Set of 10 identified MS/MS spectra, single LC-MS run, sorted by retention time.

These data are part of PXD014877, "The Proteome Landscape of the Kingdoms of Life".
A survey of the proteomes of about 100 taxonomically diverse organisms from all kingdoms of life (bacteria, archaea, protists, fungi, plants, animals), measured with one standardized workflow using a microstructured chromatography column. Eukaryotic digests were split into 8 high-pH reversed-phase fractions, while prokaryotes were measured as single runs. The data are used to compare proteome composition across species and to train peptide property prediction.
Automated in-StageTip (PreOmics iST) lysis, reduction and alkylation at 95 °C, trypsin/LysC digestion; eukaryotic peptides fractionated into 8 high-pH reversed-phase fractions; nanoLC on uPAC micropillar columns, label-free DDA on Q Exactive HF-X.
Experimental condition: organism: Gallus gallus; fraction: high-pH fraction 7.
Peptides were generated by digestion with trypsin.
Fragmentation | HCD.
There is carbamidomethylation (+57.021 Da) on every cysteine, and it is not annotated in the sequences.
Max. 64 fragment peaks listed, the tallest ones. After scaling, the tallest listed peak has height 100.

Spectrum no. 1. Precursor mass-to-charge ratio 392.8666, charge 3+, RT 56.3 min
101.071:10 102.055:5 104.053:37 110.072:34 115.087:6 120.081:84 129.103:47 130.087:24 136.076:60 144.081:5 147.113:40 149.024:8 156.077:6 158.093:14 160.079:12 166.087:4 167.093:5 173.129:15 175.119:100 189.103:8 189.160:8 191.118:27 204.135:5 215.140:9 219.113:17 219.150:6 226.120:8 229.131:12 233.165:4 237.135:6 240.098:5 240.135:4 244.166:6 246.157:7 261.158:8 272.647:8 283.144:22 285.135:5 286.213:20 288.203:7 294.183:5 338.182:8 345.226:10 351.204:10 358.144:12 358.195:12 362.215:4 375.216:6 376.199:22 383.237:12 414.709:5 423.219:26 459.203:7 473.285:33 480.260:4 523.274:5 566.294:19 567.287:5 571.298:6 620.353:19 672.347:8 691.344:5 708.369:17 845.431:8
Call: MTVHFQTANK
Confidence: high
Calculated mass: 1175.5757 Da
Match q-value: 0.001
From protein: Biliverdin reductase A (BLVRA, A0A8V0XZU6)
Protein's organism: Gallus gallus
Interpreted peaks:
147.11: y1
261.16: y2
708.37: y6
845.43: y7
423.22: y7++
523.27: y9++
129.10: y1-H2O
130.09: y1-NH3
691.34: y6-NH3
414.71: y7-NH3++
338.18: internal TVH
101.07: imm Q
104.05: imm M
110.07: imm H
120.08: imm F

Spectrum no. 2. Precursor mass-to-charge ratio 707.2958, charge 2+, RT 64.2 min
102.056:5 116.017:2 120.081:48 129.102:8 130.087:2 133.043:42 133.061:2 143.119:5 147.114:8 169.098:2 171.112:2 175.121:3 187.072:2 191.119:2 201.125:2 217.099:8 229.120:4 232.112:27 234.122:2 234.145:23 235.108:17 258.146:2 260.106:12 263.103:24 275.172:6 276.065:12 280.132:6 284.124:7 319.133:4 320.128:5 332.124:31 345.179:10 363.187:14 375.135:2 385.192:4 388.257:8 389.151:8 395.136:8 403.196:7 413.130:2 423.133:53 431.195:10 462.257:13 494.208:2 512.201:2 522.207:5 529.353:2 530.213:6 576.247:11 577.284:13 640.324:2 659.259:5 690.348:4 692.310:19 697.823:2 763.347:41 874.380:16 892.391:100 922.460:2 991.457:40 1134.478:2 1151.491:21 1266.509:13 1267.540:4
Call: FDCVEADDVESK
Confidence: high
Calculated mass: 1412.5766 Da
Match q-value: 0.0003
From protein: Histone acetyltransferase type B catalytic subunit (HAT1, F1P5A3)
Protein's organism: Gallus gallus
Interpreted peaks:
147.11: y1
234.15: y2
363.19: y3
462.26: y4
577.28: y5
692.31: y6
763.35: y7
892.39: y8
991.46: y9
1151.49: y10
576.25: y10++
1266.51: y11
263.10: b2
423.13: b3
522.21: b4
129.10: y1-H2O
130.09: y1-NH3
345.18: y3-H2O
874.38: y8-H2O
235.11: a2
395.14: a3
494.21: a4
187.07: internal AD
201.13: internal VE-CO
229.12: internal VE
232.11: internal CV-CO
260.11: internal CV
276.07: internal DC
375.14: internal DCV
389.15: internal CVE
102.06: imm E
120.08: imm F
133.04: imm C(cam)

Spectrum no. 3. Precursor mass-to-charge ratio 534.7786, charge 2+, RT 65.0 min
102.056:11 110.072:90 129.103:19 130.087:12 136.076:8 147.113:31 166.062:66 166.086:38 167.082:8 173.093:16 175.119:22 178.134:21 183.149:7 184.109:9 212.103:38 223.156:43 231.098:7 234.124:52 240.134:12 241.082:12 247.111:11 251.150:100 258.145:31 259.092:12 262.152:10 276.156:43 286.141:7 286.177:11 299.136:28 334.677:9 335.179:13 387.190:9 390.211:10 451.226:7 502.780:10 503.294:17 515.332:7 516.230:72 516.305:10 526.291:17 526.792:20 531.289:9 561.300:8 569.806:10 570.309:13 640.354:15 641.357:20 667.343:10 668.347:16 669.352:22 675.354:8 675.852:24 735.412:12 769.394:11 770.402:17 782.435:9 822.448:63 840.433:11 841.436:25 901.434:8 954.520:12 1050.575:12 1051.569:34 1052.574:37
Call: VM[Oxidation]SGYQVLR
Confidence: fairly high
Calculated mass: 1067.5434 Da
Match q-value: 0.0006
From protein: Nucleolar protein 6 (NOL6, A0A8V0Y6V2)
Protein's organism: Gallus gallus
Interpreted peaks:
175.12: y1
515.33: y4
735.41: y6
822.45: y7
247.11: b2
502.78: precursor-CH4SO++
136.08: imm Y

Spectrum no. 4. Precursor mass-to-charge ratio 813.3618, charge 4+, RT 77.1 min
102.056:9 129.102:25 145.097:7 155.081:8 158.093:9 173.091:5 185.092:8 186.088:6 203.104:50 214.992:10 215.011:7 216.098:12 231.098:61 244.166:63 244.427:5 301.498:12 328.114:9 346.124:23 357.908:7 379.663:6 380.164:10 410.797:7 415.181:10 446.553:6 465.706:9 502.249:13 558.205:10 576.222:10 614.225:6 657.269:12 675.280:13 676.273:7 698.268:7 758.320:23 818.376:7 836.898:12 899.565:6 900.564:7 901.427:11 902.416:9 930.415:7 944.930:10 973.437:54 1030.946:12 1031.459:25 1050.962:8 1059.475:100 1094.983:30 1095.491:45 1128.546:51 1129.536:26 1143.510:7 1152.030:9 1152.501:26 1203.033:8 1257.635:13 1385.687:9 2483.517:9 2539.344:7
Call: TEDTEVTATNAGDGSEDATEKPTLAEDEEPK
Confidence: high
Calculated mass: 3249.4168 Da
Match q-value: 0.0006
From protein: RNA cytosine-C(5)-methyltransferase NSUN2 (NSUN2, Q5ZLV4)
Protein's organism: Gallus gallus
Interpreted peaks:
244.17: y2
502.25: y4
1128.55: y10
1385.69: y12
836.90: y15++
901.43: y16++
944.93: y17++
973.44: y18++
1030.95: y19++
1059.48: y20++
1094.98: y21++
1152.03: y22++
231.10: b2
346.12: b3
576.22: b5
675.28: b6
129.10: y1-H2O
1050.96: y20-NH3++
1143.51: y22-NH3++
328.11: b3-H2O
558.21: b5-H2O
657.27: b6-H2O
758.32: b7-H2O
930.42: b9-H2O
1152.50: b23-NH3++
203.10: a2
145.10: internal TA-CO
155.08: internal TA-H2O
158.09: internal NA-CO
173.09: internal TA
186.09: internal NA
216.10: internal TN
102.06: imm E
1095.49: y21++ iso1

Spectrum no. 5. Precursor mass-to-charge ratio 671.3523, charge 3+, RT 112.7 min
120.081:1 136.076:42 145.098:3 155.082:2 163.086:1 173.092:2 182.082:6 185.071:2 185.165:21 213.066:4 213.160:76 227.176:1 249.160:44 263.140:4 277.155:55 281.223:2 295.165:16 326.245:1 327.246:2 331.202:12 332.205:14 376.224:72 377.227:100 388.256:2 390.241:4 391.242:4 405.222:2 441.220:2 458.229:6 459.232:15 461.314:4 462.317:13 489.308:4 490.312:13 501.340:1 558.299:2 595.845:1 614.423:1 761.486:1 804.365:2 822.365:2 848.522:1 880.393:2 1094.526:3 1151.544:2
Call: ATAAEHGPSPGSTSFLIIQK
Confidence: fairly high
Calculated mass: 2011.0375 Da
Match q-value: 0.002
From protein: Neurabin-1 (PPP1R19L, A0A8V0ZMJ8)
Protein's organism: Gallus gallus
Interpreted peaks:
388.26: y3
501.34: y4
614.42: y5
761.49: y6
848.52: y7
595.85: y11++
173.09: b2
822.37: b9
155.08: b2-H2O
804.37: b9-H2O
145.10: a2
120.08: imm F

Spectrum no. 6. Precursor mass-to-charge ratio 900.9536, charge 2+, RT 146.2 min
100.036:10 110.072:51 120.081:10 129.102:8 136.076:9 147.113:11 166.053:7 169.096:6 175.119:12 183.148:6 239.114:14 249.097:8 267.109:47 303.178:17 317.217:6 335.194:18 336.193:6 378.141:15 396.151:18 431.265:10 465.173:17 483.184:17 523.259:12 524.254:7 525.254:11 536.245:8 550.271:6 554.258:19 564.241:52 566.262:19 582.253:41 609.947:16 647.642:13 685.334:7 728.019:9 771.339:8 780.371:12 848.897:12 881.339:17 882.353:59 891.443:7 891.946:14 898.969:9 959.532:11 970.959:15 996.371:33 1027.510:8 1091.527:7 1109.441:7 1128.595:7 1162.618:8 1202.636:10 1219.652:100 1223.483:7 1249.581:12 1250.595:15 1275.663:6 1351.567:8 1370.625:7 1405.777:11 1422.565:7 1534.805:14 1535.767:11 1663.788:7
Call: HEESVPYGMNLLNGIK
Confidence: high
Calculated mass: 1799.8876 Da
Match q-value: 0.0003
Interpreted peaks:
147.11: y1
317.22: y3
431.27: y4
959.53: y9
1219.65: y11
1405.78: y13
1534.81: y14
267.11: b2
396.15: b3
483.18: b4
582.25: b5
1370.63: b12
129.10: y1-H2O
1202.64: y11-NH3
249.10: b2-H2O
378.14: b3-H2O
465.17: b4-H2O
564.24: b5-H2O
239.11: a2
554.26: a5
891.95: precursor-H2O++
110.07: imm H
136.08: imm Y

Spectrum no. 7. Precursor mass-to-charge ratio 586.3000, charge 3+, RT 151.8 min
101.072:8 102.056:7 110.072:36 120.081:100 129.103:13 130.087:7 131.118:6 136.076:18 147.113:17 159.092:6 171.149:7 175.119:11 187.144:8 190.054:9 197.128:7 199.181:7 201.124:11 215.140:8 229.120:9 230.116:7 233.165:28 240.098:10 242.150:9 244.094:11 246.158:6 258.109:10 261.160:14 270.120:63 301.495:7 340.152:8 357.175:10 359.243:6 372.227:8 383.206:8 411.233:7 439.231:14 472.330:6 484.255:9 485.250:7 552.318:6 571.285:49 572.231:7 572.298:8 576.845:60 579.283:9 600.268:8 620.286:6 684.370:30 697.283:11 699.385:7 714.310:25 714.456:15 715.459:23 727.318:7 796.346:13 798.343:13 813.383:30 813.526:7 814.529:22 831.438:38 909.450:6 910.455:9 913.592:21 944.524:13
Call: LQDQDNVLFISTLHGG
Confidence: high
Calculated mass: 1755.8792 Da
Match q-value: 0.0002
From protein: Ubiquitin-related modifier 1 (URM1, Q5ZJU4)
Protein's organism: Gallus gallus
Interpreted peaks:
270.12: y3
383.21: y4
484.26: y5
571.29: y6
684.37: y7
831.44: y8
944.52: y9
242.15: b2
357.18: b3
600.27: b5
714.31: b6
813.38: b7
340.15: b3-NH3
697.28: b6-NH3
796.35: b7-NH3
187.14: internal TL-CO
197.13: internal TL-H2O
201.12: internal IS
215.14: internal TL
233.17: internal LF-CO
244.09: internal QD
261.16: internal LF
439.23: internal STLH
101.07: imm Q
110.07: imm H
120.08: imm F
Probable co-eluting peptide: QEVVELLLAR/2 at m/z 585.35, with y1 175.12, y2 246.16, b2 258.11, y3 359.24, y4 472.33, y6 714.46, y7 813.53

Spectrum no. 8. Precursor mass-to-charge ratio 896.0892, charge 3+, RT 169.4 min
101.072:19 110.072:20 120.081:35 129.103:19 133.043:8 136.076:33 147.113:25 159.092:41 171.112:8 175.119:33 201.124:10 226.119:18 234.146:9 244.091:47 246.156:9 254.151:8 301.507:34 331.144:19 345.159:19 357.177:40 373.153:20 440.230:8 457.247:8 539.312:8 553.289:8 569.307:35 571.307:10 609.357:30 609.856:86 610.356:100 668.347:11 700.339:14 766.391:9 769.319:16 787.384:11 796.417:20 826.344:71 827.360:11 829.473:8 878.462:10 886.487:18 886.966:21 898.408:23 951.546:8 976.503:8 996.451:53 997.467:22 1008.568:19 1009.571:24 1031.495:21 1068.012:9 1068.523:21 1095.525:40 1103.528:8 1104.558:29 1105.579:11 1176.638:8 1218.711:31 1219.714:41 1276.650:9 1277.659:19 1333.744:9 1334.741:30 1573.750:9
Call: AVCLGAQSIMTGDSSIVVAGGMESMSK
Confidence: fairly high
Calculated mass: 2685.2482 Da
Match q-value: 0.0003
Interpreted peaks:
147.11: y1
234.15: y2
769.32: y7
826.34: y8
996.45: y10
1095.53: y11
171.11: b2
331.14: b3
700.34: b7
787.38: b8
1031.50: b10
129.10: y1-H2O
1573.75: b16-H2O
101.07: imm Q
133.04: imm C(cam)

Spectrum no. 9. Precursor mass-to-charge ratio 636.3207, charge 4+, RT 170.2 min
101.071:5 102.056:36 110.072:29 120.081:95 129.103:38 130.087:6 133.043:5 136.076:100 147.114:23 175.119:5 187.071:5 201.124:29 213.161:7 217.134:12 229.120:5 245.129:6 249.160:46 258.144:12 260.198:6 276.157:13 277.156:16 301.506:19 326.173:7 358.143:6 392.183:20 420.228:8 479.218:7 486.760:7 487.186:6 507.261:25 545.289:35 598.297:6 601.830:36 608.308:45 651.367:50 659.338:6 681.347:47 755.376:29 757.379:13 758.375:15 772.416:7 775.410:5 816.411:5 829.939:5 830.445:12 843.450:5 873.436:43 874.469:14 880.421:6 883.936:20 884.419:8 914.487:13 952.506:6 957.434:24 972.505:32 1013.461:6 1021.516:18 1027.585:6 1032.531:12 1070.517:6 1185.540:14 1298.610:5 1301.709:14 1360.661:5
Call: DALKPDVNVHLVPMEEFTSCLK
Confidence: high
Calculated mass: 2541.2607 Da
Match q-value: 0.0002
From protein: protein-serine/threonine phosphatase (SSH2, A0A8V1ANF4)
Protein's organism: Gallus gallus
Interpreted peaks:
147.11: y1
260.20: y2
420.23: y3
507.26: y4
608.31: y5
755.38: y6
884.42: y7
1013.46: y8
187.07: b2
952.51: b9
545.29: b10++
601.83: b11++
651.37: b12++
829.94: b15++
129.10: y1-H2O
130.09: y1-NH3
245.13: y4-H2O++
358.14: internal PME
487.19: internal PMEE
102.06: imm E
110.07: imm H
120.08: imm F
133.04: imm C(cam)

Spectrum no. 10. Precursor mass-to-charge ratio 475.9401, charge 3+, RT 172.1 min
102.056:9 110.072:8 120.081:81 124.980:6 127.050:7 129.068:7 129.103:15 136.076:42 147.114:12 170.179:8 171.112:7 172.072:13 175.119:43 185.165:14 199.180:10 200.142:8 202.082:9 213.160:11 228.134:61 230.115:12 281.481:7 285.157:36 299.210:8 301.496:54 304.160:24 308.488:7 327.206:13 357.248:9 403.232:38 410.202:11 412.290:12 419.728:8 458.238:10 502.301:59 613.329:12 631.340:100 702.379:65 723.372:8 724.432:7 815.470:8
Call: GGLVLGNLAEVVER
Confidence: high
Calculated mass: 1424.7987 Da
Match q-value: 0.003
From protein: FIST C-domain domain-containing protein (RCJMB04_6j20, Q5ZLD9)
Protein's organism: Gallus gallus
Interpreted peaks:
175.12: y1
304.16: y2
403.23: y3
502.30: y4
631.34: y5
702.38: y6
815.47: y7
228.13: b3
327.21: b4
724.43: b8
613.33: y5-H2O
200.14: a3
299.21: a4
171.11: internal GL
172.07: internal GN
185.17: internal LV-CO
213.16: internal LV
285.16: internal LGN
102.06: imm E